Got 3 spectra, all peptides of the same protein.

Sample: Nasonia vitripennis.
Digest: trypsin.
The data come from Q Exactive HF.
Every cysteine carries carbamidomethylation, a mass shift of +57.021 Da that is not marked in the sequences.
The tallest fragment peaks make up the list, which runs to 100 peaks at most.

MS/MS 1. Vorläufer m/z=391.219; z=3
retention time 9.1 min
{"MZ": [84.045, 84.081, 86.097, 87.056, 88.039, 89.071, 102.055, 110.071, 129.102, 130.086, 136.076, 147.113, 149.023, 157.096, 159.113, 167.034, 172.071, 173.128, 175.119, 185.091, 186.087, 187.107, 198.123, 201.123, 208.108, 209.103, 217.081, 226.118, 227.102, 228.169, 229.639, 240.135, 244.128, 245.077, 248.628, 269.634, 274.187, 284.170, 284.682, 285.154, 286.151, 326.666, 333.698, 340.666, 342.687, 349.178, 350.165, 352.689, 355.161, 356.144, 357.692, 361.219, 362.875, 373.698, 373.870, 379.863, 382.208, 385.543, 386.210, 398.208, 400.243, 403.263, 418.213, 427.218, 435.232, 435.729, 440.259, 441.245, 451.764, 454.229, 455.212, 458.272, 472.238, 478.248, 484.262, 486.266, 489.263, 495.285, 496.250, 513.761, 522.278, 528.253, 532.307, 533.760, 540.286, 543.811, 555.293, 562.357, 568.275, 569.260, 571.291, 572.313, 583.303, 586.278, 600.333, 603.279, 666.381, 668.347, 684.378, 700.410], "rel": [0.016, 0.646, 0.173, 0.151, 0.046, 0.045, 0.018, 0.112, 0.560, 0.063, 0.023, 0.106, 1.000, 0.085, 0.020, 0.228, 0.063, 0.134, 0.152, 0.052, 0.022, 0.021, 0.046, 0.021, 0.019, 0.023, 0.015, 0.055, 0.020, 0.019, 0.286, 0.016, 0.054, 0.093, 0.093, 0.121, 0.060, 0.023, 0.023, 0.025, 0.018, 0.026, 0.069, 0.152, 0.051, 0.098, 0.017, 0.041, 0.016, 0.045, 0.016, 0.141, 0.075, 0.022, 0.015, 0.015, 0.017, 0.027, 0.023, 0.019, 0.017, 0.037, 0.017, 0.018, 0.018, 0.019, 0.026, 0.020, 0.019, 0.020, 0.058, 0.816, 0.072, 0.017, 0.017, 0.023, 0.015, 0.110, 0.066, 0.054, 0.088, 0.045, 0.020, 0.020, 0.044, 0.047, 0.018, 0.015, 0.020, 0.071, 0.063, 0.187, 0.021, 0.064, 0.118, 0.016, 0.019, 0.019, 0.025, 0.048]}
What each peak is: {"84.045": "E-H2O immonium", "84.081": "K-NH3 immonium", "87.056": "N immonium", "88.039": "D immonium", "102.055": "E immonium", "175.119": "y1", "226.118": "b2-H2O", "227.102": "b2-NH3", "229.639": "y4²⁺", "244.128": "b2", "274.187": "y2", "349.178": "b6-NH3²⁺", "355.161": "b3-H2O", "356.144": "b3-NH3", "357.692": "b6²⁺", "361.219": "y3", "385.543": "precursor-NH3³⁺", "400.243": "y7²⁺", "440.259": "y4-H2O", "441.245": "y4-NH3", "454.229": "b4-H2O", "455.212": "b4-NH3", "458.272": "y4", "472.238": "b4", "513.761": "y9-NH3²⁺", "522.278": "y9²⁺", "572.313": "y5", "583.303": "b5-NH3", "600.333": "b5", "700.410": "y6"}
Match: KDEVKNPSVR
Confidence: almost certain, 99%
Also possible: none found

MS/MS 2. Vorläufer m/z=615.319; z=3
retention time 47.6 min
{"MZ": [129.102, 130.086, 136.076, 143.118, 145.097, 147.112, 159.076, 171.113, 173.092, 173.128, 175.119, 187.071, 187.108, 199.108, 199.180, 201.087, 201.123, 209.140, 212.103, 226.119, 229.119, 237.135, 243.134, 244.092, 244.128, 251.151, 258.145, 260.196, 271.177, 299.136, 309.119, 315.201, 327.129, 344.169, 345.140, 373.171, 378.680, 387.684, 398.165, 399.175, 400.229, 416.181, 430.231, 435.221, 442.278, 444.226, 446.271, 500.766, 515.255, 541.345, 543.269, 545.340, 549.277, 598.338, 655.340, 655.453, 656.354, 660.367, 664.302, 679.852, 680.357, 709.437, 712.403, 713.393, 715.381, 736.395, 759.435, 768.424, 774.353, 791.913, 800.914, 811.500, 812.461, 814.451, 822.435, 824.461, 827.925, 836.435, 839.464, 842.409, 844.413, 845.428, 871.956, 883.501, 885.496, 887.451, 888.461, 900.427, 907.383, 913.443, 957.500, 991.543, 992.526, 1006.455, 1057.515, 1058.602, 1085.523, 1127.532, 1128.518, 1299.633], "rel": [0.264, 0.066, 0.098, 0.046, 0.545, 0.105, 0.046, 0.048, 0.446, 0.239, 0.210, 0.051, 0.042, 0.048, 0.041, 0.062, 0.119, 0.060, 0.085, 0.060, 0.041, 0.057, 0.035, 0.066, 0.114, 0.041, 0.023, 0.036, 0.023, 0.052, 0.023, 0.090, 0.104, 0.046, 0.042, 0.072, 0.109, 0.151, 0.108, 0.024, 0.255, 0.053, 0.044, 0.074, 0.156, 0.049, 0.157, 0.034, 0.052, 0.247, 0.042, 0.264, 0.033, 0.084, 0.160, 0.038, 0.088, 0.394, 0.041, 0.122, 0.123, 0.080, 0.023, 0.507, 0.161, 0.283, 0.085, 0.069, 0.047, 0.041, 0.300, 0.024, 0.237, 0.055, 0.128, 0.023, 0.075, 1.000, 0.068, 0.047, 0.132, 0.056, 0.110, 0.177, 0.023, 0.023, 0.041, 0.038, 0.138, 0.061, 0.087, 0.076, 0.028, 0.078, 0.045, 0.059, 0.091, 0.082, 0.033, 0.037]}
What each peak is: {"143.118": "int. AV-CO", "145.097": "a2", "159.076": "int. AS", "171.113": "int. AV", "173.092": "b2", "173.128": "int. SL-CO", "175.119": "y1", "201.087": "int. AE", "201.123": "int. SL", "226.119": "b3-H2O", "243.134": "int. EI", "244.092": "int. EN", "244.128": "b3", "258.145": "int. VAS", "271.177": "y2-NH3", "373.171": "b4", "446.271": "y4", "543.269": "b10²⁺", "545.340": "y5", "660.367": "y6", "679.852": "y12²⁺", "680.357": "y12²⁺ iso1", "736.395": "y13²⁺", "759.435": "y7", "791.913": "y14-H2O²⁺", "800.914": "y14²⁺", "812.461": "y8-H2O", "827.925": "y15-NH3²⁺", "836.435": "y15²⁺", "871.956": "y16²⁺", "1085.523": "b10"}
Match: TAAEIERENAVDVASLR
Confidence: almost certain, 99%
Also possible: none found

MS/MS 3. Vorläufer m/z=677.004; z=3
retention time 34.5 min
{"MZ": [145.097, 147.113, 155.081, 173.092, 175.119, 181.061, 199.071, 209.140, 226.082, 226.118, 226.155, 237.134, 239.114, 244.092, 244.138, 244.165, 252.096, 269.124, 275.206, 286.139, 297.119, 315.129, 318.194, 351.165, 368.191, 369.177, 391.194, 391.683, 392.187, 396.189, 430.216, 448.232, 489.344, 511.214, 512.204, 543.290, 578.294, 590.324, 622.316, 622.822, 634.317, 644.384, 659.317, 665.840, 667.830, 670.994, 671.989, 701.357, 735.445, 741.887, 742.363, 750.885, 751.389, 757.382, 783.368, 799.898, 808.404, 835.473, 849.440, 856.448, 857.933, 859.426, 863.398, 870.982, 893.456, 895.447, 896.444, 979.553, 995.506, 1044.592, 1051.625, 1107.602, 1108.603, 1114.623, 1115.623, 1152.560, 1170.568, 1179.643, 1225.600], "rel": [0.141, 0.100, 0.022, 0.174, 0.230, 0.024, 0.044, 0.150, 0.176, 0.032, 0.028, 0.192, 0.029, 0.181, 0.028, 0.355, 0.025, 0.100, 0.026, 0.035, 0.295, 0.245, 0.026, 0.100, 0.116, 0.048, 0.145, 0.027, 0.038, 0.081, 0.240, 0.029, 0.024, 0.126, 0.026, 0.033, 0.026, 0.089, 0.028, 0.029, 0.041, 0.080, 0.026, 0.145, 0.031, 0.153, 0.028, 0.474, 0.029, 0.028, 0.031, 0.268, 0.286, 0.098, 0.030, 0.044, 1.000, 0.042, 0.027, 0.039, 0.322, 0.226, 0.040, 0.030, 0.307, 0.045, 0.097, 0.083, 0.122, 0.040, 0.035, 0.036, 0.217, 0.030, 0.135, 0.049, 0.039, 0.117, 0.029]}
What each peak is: {"175.119": "y1", "226.082": "b2-H2O", "226.118": "int. PQ", "244.092": "b2", "286.139": "int. AVD", "297.119": "b3-H2O", "315.129": "b3", "391.194": "y3", "396.189": "b4-H2O", "430.216": "y7²⁺", "511.214": "b5-H2O", "512.204": "b5-NH3", "622.316": "y10²⁺", "622.822": "y10²⁺ iso1", "634.317": "y5", "665.840": "y11²⁺", "670.994": "precursor-H2O³⁺", "701.357": "y12²⁺", "741.887": "y13-H2O²⁺", "750.885": "y13²⁺", "751.389": "y13²⁺ iso1", "799.898": "y14-NH3²⁺", "808.404": "y14²⁺", "857.933": "y15²⁺", "859.426": "y7", "893.456": "y16²⁺", "1152.560": "b11-H2O", "1170.568": "b11"}
Match: ENAVDVASLRDPQKDTDR
Confidence: almost certain, 99%
Also possible: none found

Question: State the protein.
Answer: Cytochrome b-c1 complex subunit Rieske, mitochondrial (100114128, A0A7M6UG90).

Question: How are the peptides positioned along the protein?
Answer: KDEVKNPSVR (95-104), TAAEIERENAVDVASLR (182-198), ENAVDVASLRDPQKDTDR (189-206).

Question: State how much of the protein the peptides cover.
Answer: The peptides cover 35 of the 275 residues, i.e. 13%.